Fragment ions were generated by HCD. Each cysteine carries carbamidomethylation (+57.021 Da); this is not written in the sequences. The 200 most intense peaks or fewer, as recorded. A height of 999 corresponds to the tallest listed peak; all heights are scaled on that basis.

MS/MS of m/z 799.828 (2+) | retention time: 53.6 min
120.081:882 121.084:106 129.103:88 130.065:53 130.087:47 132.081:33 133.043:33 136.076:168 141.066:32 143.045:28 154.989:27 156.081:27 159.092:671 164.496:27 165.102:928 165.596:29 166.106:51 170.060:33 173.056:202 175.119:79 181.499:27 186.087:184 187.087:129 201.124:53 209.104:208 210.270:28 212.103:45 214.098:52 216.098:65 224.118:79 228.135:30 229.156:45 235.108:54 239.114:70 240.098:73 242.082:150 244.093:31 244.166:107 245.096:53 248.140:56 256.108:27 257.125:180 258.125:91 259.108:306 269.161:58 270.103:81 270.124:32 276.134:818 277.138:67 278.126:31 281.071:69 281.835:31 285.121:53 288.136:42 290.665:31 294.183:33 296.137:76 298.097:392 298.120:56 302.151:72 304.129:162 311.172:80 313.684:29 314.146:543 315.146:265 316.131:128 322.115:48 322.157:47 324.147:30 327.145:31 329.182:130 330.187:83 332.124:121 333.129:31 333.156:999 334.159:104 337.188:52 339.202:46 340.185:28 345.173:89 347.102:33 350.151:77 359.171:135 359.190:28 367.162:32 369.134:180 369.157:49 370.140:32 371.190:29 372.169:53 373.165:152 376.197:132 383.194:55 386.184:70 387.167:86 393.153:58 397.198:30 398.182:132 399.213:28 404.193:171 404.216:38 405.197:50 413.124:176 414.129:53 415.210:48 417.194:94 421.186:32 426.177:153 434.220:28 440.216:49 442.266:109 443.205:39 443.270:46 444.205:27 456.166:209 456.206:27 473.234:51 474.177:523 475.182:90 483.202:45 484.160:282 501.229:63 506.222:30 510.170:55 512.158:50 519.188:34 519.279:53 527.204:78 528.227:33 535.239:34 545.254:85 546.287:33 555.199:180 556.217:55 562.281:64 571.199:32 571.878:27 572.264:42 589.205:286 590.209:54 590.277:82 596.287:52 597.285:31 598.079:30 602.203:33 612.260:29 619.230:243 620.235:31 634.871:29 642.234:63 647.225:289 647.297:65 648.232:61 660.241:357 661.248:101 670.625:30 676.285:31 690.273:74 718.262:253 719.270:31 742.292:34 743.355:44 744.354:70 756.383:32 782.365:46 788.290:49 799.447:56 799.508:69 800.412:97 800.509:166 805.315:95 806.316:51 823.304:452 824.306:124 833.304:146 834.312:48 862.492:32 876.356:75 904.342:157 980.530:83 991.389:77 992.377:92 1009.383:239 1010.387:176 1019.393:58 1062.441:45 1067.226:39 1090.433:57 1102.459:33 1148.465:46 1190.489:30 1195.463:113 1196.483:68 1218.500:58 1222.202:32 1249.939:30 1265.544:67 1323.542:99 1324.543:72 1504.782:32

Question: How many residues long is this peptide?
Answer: 13 residues in total.

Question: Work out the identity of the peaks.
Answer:
120.081  imm(F)
121.084  imm(F) iso1
133.043  imm(C(cam))
136.076  imm(Y)
159.092  imm(W)
186.087  QG internal
209.104  HA internal
235.108  YA internal
248.140  a2
257.125  QGA internal
258.125  b2-H2O
259.108  b2-NH3
270.103  CH-CO internal
276.134  b2
277.138  b2 iso1
296.137  y3-H2O
298.097  CH internal
314.146  y3
315.146  b3-H2O
316.131  b3-NH3
322.157  WY-CO internal
333.156  b3
334.159  b3 iso1
345.173  WW-CO internal
347.102  ADC internal
350.151  WY internal
369.134  CHA internal
370.140  CHA internal iso1
373.165  WW internal
376.197  a4
386.184  b4-H2O
387.167  b4-NH3
404.193  b4
405.197  b4 iso1
413.124  DCH internal
414.129  DCH internal iso1
421.186  WYA internal
443.205  QGAW internal
444.205  AWW internal
456.166  y4-H2O
474.177  y4
475.182  y4 iso1
484.160  ADCH internal
501.229  GAWW internal
562.281  a5
571.199  y5-H2O
572.264  b5-H2O
589.205  y5
590.209  y5 iso1
590.277  b5
642.234  y6-H2O
660.241  y6
661.248  y6 iso1
823.304  y7
824.306  y7 iso1
1009.383  y8
1010.387  y8 iso1
1195.463  y9

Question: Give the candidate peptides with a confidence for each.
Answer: FQGAWWYADCHAS
Confidence: near certain
Other possibilities: none

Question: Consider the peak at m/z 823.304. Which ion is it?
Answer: m/z 823.304 represents y7, namely the last 7 residues (YADCHAS), charge 1+.

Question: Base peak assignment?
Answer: m/z 333.156 is identified as b3, representing the first 3 residues (FQG), charge 1+.

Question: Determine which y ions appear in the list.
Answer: y3, y4, y5, y6, y7, y8 and y9.

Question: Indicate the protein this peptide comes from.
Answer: Ficolin-1 (FCN1, O00602), residues 274 to 286.